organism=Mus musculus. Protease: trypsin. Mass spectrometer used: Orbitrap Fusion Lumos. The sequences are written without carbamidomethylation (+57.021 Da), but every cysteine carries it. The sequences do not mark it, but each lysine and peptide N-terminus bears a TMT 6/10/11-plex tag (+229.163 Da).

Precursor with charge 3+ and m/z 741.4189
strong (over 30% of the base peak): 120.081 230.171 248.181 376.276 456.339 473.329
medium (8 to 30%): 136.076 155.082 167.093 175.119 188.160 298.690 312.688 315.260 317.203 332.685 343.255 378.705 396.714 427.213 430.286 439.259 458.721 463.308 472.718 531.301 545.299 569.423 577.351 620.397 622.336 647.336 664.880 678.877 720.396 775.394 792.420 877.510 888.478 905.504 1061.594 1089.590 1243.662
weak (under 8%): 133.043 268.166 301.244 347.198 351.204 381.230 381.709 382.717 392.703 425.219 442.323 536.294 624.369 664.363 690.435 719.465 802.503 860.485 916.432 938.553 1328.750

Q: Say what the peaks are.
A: 376.276 [y1+ +K], 473.329 [y2+ +P], 620.397 [y3+ +F], 719.465 [y4+ +V], 664.363 [b3+ +YRD], 332.685 [b3++], 792.420 [b4+ +Q], 396.714 [b4++], 905.504 [b5+ +I], 1089.590 [b7+ +PS], 545.299 [b7++], 1243.662 [b9+ +PG], 622.336 [b9++], 678.877 [b10++ +L], 802.503 [y5-CH4SO+], 647.336 [b3-NH3+], 775.394 [b4-NH3+], 888.478 [b5-NH3+], 536.294 [b7-H2O++], 877.510 [a5+], 1061.594 [a7+], 268.166 [internal PGL], 120.081 [imm F], 136.076 [imm Y], 230.171 [whole tag]

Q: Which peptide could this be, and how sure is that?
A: YRDQIPSPGLM(+15.99)VFPK
Assignment confidence: secure, 99%

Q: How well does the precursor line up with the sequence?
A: Compared with the calculated m/z (741.4184), the error amounts to +0.6 ppm.

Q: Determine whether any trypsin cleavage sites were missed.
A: 1 found, after R2.

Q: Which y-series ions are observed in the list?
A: y1, y2, y3 and y4.